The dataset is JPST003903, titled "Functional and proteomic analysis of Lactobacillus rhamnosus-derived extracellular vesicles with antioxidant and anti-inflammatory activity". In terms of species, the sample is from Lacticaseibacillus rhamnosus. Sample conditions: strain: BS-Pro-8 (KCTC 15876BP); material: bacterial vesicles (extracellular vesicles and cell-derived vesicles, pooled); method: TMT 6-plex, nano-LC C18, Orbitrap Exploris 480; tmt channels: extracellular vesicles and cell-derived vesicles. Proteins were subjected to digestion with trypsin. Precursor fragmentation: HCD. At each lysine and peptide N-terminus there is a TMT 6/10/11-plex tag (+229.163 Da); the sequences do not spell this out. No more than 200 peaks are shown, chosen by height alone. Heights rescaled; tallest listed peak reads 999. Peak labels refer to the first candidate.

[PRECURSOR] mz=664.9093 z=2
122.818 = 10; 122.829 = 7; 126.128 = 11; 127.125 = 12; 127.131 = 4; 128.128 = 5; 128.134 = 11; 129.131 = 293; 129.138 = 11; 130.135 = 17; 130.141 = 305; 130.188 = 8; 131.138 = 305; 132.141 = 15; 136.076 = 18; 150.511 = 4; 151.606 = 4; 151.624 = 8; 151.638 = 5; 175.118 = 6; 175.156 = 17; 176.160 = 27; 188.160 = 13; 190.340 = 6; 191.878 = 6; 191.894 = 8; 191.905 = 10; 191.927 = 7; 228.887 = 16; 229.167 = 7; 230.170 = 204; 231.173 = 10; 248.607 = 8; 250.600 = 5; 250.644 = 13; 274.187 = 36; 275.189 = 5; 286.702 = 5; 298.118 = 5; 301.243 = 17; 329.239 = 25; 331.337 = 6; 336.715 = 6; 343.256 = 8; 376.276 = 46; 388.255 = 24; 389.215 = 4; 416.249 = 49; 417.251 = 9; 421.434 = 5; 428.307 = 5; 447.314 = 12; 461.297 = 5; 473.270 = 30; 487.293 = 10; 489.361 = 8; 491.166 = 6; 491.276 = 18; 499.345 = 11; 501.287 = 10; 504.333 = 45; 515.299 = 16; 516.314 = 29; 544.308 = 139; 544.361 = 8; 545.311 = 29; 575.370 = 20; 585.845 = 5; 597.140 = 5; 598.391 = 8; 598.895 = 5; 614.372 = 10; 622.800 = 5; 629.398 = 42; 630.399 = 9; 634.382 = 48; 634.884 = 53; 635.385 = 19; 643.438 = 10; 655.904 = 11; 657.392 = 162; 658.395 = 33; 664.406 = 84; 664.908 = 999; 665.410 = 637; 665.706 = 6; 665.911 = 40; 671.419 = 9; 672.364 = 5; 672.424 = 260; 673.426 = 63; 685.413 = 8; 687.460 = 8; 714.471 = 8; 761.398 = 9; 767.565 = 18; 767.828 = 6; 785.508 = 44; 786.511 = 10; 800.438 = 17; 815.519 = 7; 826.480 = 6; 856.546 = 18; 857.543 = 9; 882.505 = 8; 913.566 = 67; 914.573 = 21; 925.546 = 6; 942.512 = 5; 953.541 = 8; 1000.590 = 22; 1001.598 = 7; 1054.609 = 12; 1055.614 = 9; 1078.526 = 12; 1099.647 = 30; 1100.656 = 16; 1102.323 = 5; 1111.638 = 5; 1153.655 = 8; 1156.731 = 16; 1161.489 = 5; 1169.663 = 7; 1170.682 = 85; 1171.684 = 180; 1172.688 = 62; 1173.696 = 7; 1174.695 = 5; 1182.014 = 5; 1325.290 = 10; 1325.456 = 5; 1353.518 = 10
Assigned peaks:
y1+	376.276
y2+	447.314
y3+	504.333
y4+	575.370
y5+	672.424
y5++	336.715
y6+	785.508
y7+	856.546
y8+	913.566
b1+	416.249
b2+	473.270
b3+	544.308
b4+	657.392
b7+	882.505
b8+	953.541
a1+	388.255
a3+	516.314
a4+	629.398
a8+	925.546
precursor-H2O++	655.904
precursor++	664.908
intact tag	230.170
reporter	126.128
reporter	127.125
reporter	127.131
reporter	128.128
reporter	128.134
reporter	129.131
reporter	129.138
reporter	130.135
reporter	130.141
reporter	131.138
reporter 13C	132.141
intact tag 13C	231.173
b1+ 13C	417.251
b3+ 13C	545.311
a4+ 13C	630.399
b4+ 13C	658.395
precursor++ 13C	665.410
precursor++ 13C2	665.911
y5+ 13C	673.426
y6+ 13C	786.511
y7+ 13C	857.543
y8+ 13C	914.573
Candidate peptides: {"WGALPAGAK": "very strong"}
Mods: only the fixed ones; Bond coverage: 8 of 8; Measured neutral mass: 1327.804 Da; Residues whose order the peaks leave open: none